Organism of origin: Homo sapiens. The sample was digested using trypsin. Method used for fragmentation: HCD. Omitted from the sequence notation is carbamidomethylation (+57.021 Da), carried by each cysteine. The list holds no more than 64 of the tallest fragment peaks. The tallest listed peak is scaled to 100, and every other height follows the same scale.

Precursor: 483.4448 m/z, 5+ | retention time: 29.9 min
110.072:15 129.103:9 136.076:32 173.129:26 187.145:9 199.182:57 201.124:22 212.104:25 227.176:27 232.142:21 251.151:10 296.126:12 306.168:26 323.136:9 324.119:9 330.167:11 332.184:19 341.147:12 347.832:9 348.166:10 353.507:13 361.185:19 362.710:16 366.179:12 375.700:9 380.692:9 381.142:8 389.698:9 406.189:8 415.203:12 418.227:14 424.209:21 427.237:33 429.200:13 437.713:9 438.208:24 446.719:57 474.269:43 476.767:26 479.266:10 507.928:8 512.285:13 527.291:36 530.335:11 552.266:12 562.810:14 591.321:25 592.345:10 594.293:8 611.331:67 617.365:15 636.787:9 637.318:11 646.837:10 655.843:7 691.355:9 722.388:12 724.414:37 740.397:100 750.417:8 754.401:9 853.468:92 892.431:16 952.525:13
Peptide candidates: {"RKGEGYSNPNEGATVEIHLEGR": 0.99}
PTMs: none
Monoisotopic mass: 2412.1782 Da
Bond coverage: 14 of 21
Residues whose order the peaks leave open: R1-G3, E4-Y6, P9-N10, V15-E16, G21-R22
Peak annotations: 110.072 Imm-H | 136.076 Imm-Y | 173.129 int TV-CO | 201.124 int TV | 212.104 int NP | 232.142 y2 | 251.151 int IH | 306.168 y5(2+) | 323.136 int PNE-H2O | 330.167 int TVE | 341.147 int PNE | 361.185 y3 | 362.710 y6(2+) | 380.692 b7-H2O(2+) | 389.698 b7(2+) | 415.203 y19(5+) | 418.227 y7-H2O(2+) | 437.713 b8-H2O(2+) | 438.208 b8-NH3(2+) | 446.719 b8(2+) | 474.269 y4 | 476.767 y8(2+) | 479.266 int VEIH | 507.928 y14(3+) | 527.291 y9(2+) | 552.266 b10(2+) | 562.810 y10(2+) | 591.321 y11(2+) | 611.331 y5 | 636.787 b12-NH3(2+) | 646.837 y12-H2O(2+) | 655.843 y12(2+) | 691.355 b6 | 724.414 y6 | 892.431 b8 | 952.525 y8